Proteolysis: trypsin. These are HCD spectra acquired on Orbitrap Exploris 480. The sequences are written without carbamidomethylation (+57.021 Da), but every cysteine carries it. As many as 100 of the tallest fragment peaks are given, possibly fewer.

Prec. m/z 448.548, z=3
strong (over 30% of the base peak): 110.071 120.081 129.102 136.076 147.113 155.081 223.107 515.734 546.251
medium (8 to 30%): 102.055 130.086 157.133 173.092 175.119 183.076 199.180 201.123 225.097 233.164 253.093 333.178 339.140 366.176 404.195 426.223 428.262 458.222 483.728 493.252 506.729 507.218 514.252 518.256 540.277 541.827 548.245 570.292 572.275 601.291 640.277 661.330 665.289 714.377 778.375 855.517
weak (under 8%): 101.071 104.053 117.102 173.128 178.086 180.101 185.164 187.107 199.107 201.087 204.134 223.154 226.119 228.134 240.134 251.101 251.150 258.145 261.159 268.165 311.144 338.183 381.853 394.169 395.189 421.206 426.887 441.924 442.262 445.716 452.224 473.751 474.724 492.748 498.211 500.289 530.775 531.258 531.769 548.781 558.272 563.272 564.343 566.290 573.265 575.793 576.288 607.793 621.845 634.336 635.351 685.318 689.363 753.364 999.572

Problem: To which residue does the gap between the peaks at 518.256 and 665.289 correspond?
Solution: The two peaks differ by 147.033; this matches methionine (M) with oxidation, residue mass 147.035.

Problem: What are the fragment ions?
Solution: 147.113 y1 +K, 333.178 y3 +GE, 518.256 y5 +AN, 665.289 y6 +M[Oxidation], 778.375 y7 +L, 458.222 y8^2 +H, 515.734 y9^2 +D, 572.275 y10^2 +I, 381.853 y10^3, 607.793 y11^2 +A, 201.087 b2 +EA, 129.102 y1-18, 130.086 y1-17, 258.145 y2-18, 601.291 y6-64, 714.377 y7-64, 426.223 y8-64^2, 506.729 y9-18^2, 507.218 y9-17^2, 540.277 y10-64^2, 563.272 y10-18^2, 575.793 y11-64^2, 183.076 b2-18, 548.245 b5-18, 661.330 b6-18, 102.055 a1, 173.092 a2, 366.176 internal IDH, 104.053 immonium M, 110.071 immonium H

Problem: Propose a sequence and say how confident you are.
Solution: EAIDHLM[Oxidation]ANGEK [confident, 99%]